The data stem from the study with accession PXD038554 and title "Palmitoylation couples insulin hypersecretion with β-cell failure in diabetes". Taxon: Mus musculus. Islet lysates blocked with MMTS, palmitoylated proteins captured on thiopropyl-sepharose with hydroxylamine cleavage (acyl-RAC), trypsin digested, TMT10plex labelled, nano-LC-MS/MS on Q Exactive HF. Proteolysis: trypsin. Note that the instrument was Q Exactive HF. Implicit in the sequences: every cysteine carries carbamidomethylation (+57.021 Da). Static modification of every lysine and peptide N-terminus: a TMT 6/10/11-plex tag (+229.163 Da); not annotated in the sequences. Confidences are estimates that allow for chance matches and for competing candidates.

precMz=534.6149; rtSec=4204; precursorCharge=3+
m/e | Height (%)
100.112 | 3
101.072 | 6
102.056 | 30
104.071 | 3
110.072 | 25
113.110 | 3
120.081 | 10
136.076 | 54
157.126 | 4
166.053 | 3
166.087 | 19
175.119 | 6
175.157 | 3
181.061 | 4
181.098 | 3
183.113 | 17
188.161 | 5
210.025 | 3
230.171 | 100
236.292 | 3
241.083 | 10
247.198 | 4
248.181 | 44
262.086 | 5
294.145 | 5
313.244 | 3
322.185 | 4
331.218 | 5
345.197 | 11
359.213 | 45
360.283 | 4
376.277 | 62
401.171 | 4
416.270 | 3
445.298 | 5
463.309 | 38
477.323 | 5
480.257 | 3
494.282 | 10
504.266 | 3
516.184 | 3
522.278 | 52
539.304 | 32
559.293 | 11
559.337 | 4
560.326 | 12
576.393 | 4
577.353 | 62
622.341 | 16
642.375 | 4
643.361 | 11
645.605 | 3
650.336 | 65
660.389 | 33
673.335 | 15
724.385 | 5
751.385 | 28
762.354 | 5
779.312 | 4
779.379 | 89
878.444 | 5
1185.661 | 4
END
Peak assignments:
m/z 230.171: intact tag
m/z 779.379: b4+
m/z 650.336: b3+
m/z 376.277: y1+
m/z 577.353: y3+
m/z 136.076: imm(Y)
m/z 522.278: b2+
m/z 359.213: b1+
m/z 463.309: y2+
m/z 660.389: y4-CH4SO+
m/z 102.056: imm(E)
m/z 751.385: a4+
m/z 622.341: a3+
m/z 560.326: y3-NH3+
m/z 494.282: a2+
m/z 101.072: imm(Q)
m/z 878.444: b5+
m/z 331.218: a1+
m/z 762.354: b4-NH3+
m/z 262.086: internal M[+15.9949]N
m/z 724.385: y4+
m/z 445.298: y2-H2O+
m/z 559.337: y3-H2O+
m/z 504.266: b2-H2O+
Match: EYQEVM[+15.9949]NSK [firm, 99%]
Modified residues: oxidation on M6
Monoisotopic mass: 1600.8173 Da
Precursor error: +3.5 ppm
Intensity explained: 71%
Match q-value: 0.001